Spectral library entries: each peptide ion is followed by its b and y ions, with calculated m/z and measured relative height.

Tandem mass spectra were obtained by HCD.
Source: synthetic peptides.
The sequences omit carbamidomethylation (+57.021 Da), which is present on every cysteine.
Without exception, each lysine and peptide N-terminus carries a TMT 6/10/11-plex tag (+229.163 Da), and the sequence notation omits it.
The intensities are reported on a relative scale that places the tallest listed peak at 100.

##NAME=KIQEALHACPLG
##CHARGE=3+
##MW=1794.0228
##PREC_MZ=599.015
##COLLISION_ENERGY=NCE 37
189.12 / 5% <y2>
286.18 / 22% <y3>
294.22 / 1% <b1++>
350.76 / 2% <b2++>
414.79 / 3% <b3++>
446.21 / 4% <y4>
479.31 / 22% <b4++>
514.83 / 65% <b5++>
571.37 / 100% <b6++>
587.43 / 3% <b1>
639.90 / 24% <b7++>
675.42 / 10% <b8++>
700.51 / 1% <b2>
755.43 / 2% <b9++>
828.57 / 1% <b3>
957.61 / 3% <b4>
1028.65 / 6% <b5>
1141.73 / 9% <b6>

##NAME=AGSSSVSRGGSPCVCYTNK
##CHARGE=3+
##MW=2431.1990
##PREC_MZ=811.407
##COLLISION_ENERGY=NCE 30
301.21 / 59% <b1>
358.23 / 22% <b2>
376.28 / 94% <y1>
445.26 / 19% <b3>
481.27 / 27% <b8++>
490.32 / 73% <y2>
532.29 / 21% <b4>
538.29 / 11% <b10++>
581.80 / 16% <b11++>
591.37 / 100% <y3>
619.32 / 50% <b5>
635.81 / 16% <y8++>
710.35 / 49% <b13++>
718.39 / 49% <b6>
754.43 / 73% <y4>
759.88 / 27% <b14++>

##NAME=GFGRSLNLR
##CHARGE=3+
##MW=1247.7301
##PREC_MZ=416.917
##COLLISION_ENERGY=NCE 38
175.12 / 100% <y1>
287.19 / 31% <b1>
288.20 / 22% <y2>
324.19 / 35% <b4++>
367.71 / 16% <b5++>
402.25 / 53% <y3>
408.25 / 7% <y7++>
424.25 / 18% <b6++>
434.26 / 36% <b2>
481.27 / 64% <b7++>
481.78 / 87% <y8++>
491.28 / 29% <b3>
515.33 / 33% <y4>
602.36 / 58% <y5>

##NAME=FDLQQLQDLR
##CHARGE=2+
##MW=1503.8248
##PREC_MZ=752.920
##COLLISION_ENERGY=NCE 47
175.12 / 55% <y1>
288.20 / 100% <y2>
377.24 / 12% <b1>
403.23 / 3% <y3>
492.27 / 60% <b2>
531.29 / 1% <y4>
605.35 / 15% <b3>
644.37 / 1% <y5>
733.41 / 12% <b4>
861.47 / 5% <b5>
1013.57 / 3% <y8>

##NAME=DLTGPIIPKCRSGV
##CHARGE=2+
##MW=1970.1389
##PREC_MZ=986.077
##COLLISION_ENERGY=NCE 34
345.20 / 100% <b1>
418.24 / 5% <y4>
458.28 / 37% <b2>
516.79 / 8% <y7++>
559.33 / 30% <b3>
573.34 / 3% <y8++>
578.27 / 4% <y5>
616.35 / 24% <b4>
678.41 / 4% <y10++>
697.44 / 1% <b9++>
706.92 / 5% <y11++>
713.40 / 9% <b5>
757.44 / 4% <y12++>
813.98 / 17% <y13++>
826.49 / 24% <b6>
855.51 / 4% <b11++>
927.54 / 3% <b13++>
935.53 / 2% <y6>
939.57 / 19% <b7>
1032.58 / 42% <y7>
1145.67 / 9% <y8>
1258.75 / 2% <y9>
1355.80 / 12% <y10>
1412.82 / 18% <y11>
1513.87 / 11% <y12>
1626.96 / 13% <y13>

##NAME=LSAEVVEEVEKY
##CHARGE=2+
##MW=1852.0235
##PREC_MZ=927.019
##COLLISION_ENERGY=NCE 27
343.25 / 34% <b1>
430.29 / 15% <b2>
501.32 / 15% <b3>
539.34 / 34% <y2>
630.37 / 40% <b4>
668.38 / 25% <y3>
729.43 / 45% <b5>
767.45 / 24% <y4>
828.50 / 39% <b6>
836.48 / 100% <b11++>
896.49 / 25% <y5>
957.55 / 28% <b7>
1025.54 / 37% <y6>
1086.59 / 29% <b8>
1124.60 / 36% <y7>
1185.66 / 18% <b9>
1223.67 / 26% <y8>
1314.70 / 23% <b10>
1352.71 / 16% <y9>
1423.75 / 14% <y10>
1510.78 / 39% <y11>

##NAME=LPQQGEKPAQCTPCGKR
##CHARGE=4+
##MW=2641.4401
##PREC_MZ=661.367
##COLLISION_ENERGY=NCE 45
175.12 / 54% <y1>
343.25 / 100% <b1>
423.74 / 12% <y5++>
440.31 / 4% <b2>
568.37 / 24% <b3>
587.66 / 9% <y11+++>
589.40 / 6% <y3>
620.38 / 20% <b7++>
653.83 / 6% <y9++>
692.37 / 9% <y14+++>
696.42 / 6% <b4>
702.36 / 26% <y10++>
753.45 / 6% <b5>
767.40 / 21% <y16+++>
768.45 / 7% <b10++>
846.48 / 38% <y5>
882.49 / 18% <b6>
947.53 / 7% <y6>
1038.05 / 6% <y14++>
1107.56 / 12% <y7>
1306.66 / 6% <y9>
1403.71 / 34% <y10>

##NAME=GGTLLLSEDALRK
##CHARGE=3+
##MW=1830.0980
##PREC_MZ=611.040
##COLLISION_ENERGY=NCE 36
358.75 / 100% <y4++>
376.28 / 25% <y1>
416.27 / 25% <y5++>
558.34 / 25% <b4>
671.43 / 25% <b5>
784.51 / 8% <b6>

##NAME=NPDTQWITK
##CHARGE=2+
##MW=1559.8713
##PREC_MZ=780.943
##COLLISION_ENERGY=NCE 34
344.21 / 100% <b1>
376.28 / 30% <y1>
441.27 / 5% <b2>
477.32 / 42% <y2>
556.29 / 36% <b3>
590.41 / 21% <y3>
609.34 / 4% <y8++>
657.34 / 7% <b4>
776.49 / 19% <y4>
785.40 / 17% <b5>
904.55 / 4% <y5>
971.48 / 10% <b6>
1005.59 / 14% <y6>
1084.56 / 7% <b7>
1120.62 / 2% <y7>
1185.61 / 3% <b8>
1217.67 / 21% <y8>

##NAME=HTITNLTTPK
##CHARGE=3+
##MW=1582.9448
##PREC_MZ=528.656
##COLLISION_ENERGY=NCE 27
237.17 / 22% <y2++>
287.69 / 6% <y3++>
291.18 / 2% <b3++>
341.71 / 4% <b4++>
367.23 / 1% <b1>
376.28 / 12% <y1>
398.73 / 43% <b5++>
455.27 / 37% <b6++>
468.28 / 2% <b2>
473.33 / 100% <y2>
505.80 / 12% <b7++>
556.32 / 2% <b8++>
574.38 / 26% <y3>
581.36 / 10% <b3>
675.42 / 25% <y4>
682.41 / 5% <b4>
788.51 / 2% <y5>
796.45 / 10% <b5>
909.54 / 9% <b6>
1010.58 / 2% <b7>
1111.63 / 1% <b8>